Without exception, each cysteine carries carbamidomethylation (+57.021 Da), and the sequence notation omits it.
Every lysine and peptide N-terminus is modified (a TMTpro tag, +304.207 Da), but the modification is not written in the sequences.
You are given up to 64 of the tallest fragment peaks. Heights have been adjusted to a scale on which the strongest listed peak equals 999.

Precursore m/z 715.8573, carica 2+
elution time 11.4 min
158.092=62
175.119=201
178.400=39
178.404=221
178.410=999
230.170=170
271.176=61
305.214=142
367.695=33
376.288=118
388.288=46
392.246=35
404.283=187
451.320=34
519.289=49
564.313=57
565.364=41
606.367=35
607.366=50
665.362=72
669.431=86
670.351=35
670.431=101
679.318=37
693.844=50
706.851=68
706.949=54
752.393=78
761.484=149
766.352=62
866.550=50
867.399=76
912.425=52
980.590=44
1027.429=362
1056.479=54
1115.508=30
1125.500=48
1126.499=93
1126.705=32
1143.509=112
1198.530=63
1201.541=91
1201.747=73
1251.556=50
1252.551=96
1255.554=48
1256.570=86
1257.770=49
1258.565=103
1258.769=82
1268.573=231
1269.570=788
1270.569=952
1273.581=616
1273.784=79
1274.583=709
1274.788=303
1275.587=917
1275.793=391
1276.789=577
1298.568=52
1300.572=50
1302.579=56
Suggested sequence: VCTSCSGSLR
Posterior probability: 99%
Not ruled out: -
Explained intensity: 18% | Cleavages seen: 8 of 9 | Protein match: Arf-GAP domain and FG repeat-containing protein 1 (AGFG1, P52594) | Protein positions: 48-57 | Measured neutral mass: 1429.700 Da
Assignments:
| m/z | ion |
|---|---|
| 158.092 | y1-NH3 |
| 175.119 | y1 |
| 271.176 | y2-NH3 |
| 305.214 | cleaved tag |
| 376.288 | a1 |
| 404.283 | b1 |
| 519.289 | y5 |
| 564.313 | b2 |
| 665.362 | b3 |
| 679.318 | y6 |
| 706.851 | precursor-H2O^2+ |
| 752.393 | b4 |
| 766.352 | y7 |
| 867.399 | y8 |
| 912.425 | b5 |
| 1027.429 | y9 |
| 1056.479 | b7 |
| 1115.508 | a8 |
| 1125.500 | b8-H2O |
| 1143.509 | b8 |

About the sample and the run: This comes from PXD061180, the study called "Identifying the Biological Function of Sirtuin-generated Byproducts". The sample derives from Homo sapiens. The sample: strain: HCT116; material: cell lysate; extract: soluble fraction after 48-58 °C heat gradient; multiplexed treatments: water control, O-acetyl-ADP-ribose, ADP-ribose, nicotinamide, NAD, AMP (1 mM each). Digested with trypsin. Instrument: Orbitrap Fusion Lumos, HCD.